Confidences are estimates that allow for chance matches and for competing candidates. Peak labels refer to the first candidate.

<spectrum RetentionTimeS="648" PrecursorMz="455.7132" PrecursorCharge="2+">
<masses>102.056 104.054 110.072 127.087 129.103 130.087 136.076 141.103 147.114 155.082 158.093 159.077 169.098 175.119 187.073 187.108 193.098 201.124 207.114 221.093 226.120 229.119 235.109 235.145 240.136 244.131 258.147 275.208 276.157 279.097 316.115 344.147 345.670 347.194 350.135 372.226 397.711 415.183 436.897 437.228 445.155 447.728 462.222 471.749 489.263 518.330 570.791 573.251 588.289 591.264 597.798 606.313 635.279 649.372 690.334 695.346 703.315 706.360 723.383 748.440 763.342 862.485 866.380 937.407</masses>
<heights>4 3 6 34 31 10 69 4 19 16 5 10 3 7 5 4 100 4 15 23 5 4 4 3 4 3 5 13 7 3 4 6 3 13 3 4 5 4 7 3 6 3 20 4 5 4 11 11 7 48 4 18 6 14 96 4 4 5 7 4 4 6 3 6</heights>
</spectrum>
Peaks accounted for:
m/z 193.098: a_2
m/z 690.334: y_6
m/z 136.076: immonium Y
m/z 591.264: y_5
m/z 129.103: y_1-H2O
m/z 221.093: b_2
m/z 462.222: y_4
m/z 147.114: y_1
m/z 347.194: y_3
m/z 573.251: y_5-H2O
m/z 159.077: int. DA-CO
m/z 130.087: y_1-NH3
m/z 276.157: y_2
m/z 344.147: int. VED
m/z 187.073: int. DA
m/z 258.147: y_2-H2O
m/z 316.115: int. EDA
m/z 415.183: int. VEDA
m/z 201.124: int. VE-CO
m/z 229.119: int. VE
m/z 102.056: immonium E
m/z 345.670: y_6(2+)
Suggested sequence: GYVEDAEK
Reliability: 0.99
Next best: none in contention
PTMs: none
Precursor error: +4.2 ppm
Bond coverage: 6 of 7
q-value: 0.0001
Source protein: AMP-binding protein (DVU_2250, Q729U8)
Position in protein: 406-413
Neutral mass: 909.412 Da
Residues whose order the peaks leave open: G1-Y2

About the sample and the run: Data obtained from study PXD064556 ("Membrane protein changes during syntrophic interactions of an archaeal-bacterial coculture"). The study covers Nitratidesulfovibrio vulgaris str. Hildenborough and Methanococcus maripaludis S2. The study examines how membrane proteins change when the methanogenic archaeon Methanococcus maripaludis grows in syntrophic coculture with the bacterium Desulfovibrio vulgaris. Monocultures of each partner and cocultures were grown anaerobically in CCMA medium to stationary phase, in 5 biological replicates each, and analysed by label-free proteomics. Sample conditions: material: whole cells; medium: CCMA medium, anaerobic, 37 °C; time: stationary phase. Digestion of the proteins employed trypsin. Mass spectrometer: Orbitrap Exploris 480. Fragmentation method: HCD.